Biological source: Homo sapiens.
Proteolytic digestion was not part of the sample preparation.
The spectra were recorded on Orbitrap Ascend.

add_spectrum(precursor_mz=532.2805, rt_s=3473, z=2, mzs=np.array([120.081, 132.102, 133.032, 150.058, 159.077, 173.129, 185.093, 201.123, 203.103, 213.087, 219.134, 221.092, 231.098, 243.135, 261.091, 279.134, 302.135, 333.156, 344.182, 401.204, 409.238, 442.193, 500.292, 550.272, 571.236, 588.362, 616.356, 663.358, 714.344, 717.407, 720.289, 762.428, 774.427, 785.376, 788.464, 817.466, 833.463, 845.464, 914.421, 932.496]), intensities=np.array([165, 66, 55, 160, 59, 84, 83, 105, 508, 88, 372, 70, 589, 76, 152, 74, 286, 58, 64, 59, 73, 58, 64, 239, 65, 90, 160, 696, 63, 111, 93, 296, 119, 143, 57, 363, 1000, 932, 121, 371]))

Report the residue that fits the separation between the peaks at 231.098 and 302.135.
A difference of 71.037 is observed; it matches alanine (A), residue mass 71.037.

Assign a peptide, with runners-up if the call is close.
TEAVLNNRF
P(correct): 99%

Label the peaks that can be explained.
y4 550.272, y5 +L 663.358, y6 +V 762.428, y7 +A 833.463, b2 +TE 231.098, b3 +A 302.135, b4 +V 401.204, b2-H2O 213.087, a2 203.103, immonium F 120.081